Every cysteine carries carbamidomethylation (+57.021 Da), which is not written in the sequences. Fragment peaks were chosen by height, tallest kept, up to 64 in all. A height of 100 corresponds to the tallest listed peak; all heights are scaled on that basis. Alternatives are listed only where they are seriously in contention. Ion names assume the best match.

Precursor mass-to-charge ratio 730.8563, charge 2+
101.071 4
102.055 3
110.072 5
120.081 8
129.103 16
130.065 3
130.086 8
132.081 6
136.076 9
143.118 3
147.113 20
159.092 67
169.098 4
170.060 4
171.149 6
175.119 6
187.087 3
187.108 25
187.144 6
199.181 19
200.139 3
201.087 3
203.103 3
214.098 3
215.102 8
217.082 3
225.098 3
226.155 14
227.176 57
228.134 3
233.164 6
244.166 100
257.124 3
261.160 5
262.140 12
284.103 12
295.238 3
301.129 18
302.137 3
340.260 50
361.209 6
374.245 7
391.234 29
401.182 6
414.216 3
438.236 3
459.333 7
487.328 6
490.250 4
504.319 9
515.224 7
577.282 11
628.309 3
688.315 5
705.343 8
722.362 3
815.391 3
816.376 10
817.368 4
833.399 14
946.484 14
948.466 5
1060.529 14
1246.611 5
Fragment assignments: y1 +K at 147.113, y2 +D at 262.140, y3 +V at 361.209, y4 +E at 490.250, y5 +S at 577.282, y6 +Q at 705.343, y7 +Q at 833.399, y8 +I at 946.484, y9 +N at 1060.529, y10 +W at 1246.611, b2 +DV at 215.102, b3 +W at 401.182, b4 +N at 515.224, b5 +I at 628.309, y1-H2O at 129.103, y1-NH3 at 130.086, y6-NH3 at 688.315, y7-H2O at 815.391, y7-NH3 at 816.376, a2 at 187.108, WNI internal at 414.216, imm. Q at 101.071, imm. E at 102.055, imm. W at 159.092
Interpretation: DVWNIQQSEVDK
ID confidence: high, 99%
Theoretical neutral mass: 1459.6943 Da
Precursor mass error: +2.5 ppm
Share of listed intensity explained: 38%
Cleavages seen: 10 of 11
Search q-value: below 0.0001
Order not shown by the fragments: D1-V2

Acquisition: The digestion used trypsin. Fragmentation method: HCD.